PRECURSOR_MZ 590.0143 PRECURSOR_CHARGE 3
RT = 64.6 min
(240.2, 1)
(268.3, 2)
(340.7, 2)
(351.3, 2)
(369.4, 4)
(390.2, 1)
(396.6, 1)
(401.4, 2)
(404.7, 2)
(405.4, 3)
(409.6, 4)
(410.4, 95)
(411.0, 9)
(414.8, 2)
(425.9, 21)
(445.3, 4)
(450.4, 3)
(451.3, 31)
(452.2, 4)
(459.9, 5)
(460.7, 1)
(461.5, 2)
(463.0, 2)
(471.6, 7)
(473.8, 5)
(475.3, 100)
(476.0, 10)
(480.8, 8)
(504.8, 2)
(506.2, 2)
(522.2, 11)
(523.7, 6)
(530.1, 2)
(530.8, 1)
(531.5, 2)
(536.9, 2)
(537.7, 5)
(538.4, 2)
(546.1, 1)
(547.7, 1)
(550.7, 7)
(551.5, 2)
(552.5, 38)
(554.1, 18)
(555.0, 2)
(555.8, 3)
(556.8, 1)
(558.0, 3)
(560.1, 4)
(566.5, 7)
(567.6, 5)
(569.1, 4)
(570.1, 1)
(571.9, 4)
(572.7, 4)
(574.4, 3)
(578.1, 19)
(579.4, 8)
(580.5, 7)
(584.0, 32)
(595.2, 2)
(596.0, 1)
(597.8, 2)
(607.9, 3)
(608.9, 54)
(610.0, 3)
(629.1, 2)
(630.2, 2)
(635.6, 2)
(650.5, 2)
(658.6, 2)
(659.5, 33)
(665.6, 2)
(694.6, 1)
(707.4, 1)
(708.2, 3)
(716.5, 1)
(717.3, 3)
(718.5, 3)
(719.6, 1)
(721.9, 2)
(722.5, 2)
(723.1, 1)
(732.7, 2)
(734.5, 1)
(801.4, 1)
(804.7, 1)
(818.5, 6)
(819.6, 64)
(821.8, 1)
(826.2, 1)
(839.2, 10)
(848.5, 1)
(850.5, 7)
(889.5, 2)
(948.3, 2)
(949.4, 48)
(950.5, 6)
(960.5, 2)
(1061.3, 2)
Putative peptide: (tmtpro)-AC(cam)SVGAVPGITK(tmtpro)
Est. probability: 99%
Elemental formula: C65[13C]14H136N16[15N]4O22S
Precursor mass error: +0.0 ppm
Protein: Guanine nucleotide-binding protein-like 3-like protein (GNL3L, Q9NVN8)
Observed mass: 1767.021 Da
Ions assigned:
y5^2+ 410.4
b6^2+ 425.9
y1 451.3
y1 isotope 452.2
y6^2+ 459.9
b7^2+ 475.3
y2 or b9^2+ 552.5
parent-H2O^3+ 584.0
b10^2+ 608.9
b11^2+ 659.5
y5 819.6
b6 850.5
b7 949.4
b7 isotope 950.5

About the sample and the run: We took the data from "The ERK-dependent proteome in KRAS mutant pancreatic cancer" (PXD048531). The analysed material came from Homo sapiens. Urea lysis, reduction/alkylation, LysC/trypsin digestion, TMTpro 16-plex labelling, high-pH RP fractionation (24 proteome fractions; Fe-NTA then TiO2 phosphoenrichment), nanoLC C18 120 min on Orbitrap Fusion Lumos, SPS-MS3 for proteome, HCD MS2 for phosphoproteome. Experimental condition: material: cultured cells; health: pancreatic ductal adenocarcinoma (KRAS mutant); extract: total peptides (global proteome); multiplexed conditions: SCH772984 1 uM vs vehicle (DMSO), 1 h and 24 h; fraction: 16. Enzyme used for proteolysis: trypsin. The peptide ions were fragmented by CID; the mass spectrometer was Orbitrap Fusion Lumos. The fragment scans are low resolution (about ±0.5 m/z).